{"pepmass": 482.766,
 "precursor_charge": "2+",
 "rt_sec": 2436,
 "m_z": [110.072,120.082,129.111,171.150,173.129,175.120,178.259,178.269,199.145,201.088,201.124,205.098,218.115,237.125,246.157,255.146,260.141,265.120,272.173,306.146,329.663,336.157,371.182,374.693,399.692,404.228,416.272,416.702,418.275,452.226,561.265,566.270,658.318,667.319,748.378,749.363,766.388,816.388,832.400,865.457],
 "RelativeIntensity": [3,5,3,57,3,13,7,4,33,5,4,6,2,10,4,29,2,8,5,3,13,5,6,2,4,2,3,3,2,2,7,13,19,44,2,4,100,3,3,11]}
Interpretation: VVVTNNYR 0.99
Calculated mass: 963.5138 Da
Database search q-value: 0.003
Species: Rhizobium etli
Measured neutral mass: 963.517 Da
Specificity: one end was not made by the enzyme
Marked peaks:
* 171.150 = a2
* 173.129 = int. VT-CO
* 175.120 = y1
* 199.145 = b2
* 201.124 = int. VT
* 374.693 = y6-H2O^2+
* 452.226 = y3
* 566.270 = y4
* 667.319 = y5
* 748.378 = y6-H2O
* 749.363 = y6-NH3
* 766.388 = y6
* 865.457 = y7

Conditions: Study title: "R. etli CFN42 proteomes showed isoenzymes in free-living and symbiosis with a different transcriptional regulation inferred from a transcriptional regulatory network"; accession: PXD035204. Sampled organism(s): Rhizobium etli CFN 42. Sample details: strain: CFN42; material: bacteroids from root nodules; setting: symbiosis with Phaseolus vulgaris; time: 18 days post-inoculation. The proteins had been digested by trypsin. MS/MS on LTQ, fragmentation by HCD.